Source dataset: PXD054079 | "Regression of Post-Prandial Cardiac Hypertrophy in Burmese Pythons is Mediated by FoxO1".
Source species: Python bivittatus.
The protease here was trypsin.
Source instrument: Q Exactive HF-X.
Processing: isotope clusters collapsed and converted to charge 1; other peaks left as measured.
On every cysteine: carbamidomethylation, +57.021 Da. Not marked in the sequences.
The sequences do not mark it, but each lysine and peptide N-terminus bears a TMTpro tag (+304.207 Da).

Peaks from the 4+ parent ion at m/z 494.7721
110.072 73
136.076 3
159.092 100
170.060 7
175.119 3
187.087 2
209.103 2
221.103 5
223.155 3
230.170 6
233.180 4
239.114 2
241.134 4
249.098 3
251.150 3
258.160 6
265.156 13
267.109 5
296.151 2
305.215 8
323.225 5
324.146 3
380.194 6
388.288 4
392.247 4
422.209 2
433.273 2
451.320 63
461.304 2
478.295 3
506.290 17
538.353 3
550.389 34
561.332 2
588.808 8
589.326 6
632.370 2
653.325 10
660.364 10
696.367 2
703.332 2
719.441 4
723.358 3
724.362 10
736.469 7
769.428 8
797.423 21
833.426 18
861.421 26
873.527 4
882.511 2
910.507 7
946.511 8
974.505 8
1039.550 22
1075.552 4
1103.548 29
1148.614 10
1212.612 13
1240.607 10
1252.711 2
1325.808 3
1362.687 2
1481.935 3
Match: SNM[+15.9949]AHIEHWVK
Assignment confidence: 99%
PTMs: oxidation on M3
Monoisotopic mass: 1975.0595 Da
Backbone bonds with an ion: 10 of 10
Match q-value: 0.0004
Observed mass: 1975.059 Da
Residues whose order the peaks leave open: none
Matched peaks: y1 at 451.320; y2 at 550.389; y3 at 736.469; y4 at 873.527; y7 at 1252.711; b1 at 392.247; b2 at 506.290; b3 at 653.325; b4 at 724.362; b5 at 861.421; b6 at 974.505; b7 at 1103.548; b8 at 1240.607; y3-NH3 at 719.441; b3-CH4SO at 589.326; b4-CH4SO at 660.364; b5-CH4SO at 797.423; b5-H2O++ at 422.209; b6-CH4SO at 910.507; b7-CH4SO at 1039.550; b9-CH4SO at 1362.687; a2 at 478.295; a4 at 696.367; a5 at 833.426; a6 at 946.511; a7 at 1075.552; a8 at 1212.612; int AH at 209.103; int HI-CO at 223.155; int EH-CO at 239.114; int EH-H2O at 249.098; int HI at 251.150; int EH at 267.109; int HW-CO at 296.151; int HW at 324.146; int HIE at 380.194; imm(H) at 110.072; imm(W) at 159.092; tag ion at 305.215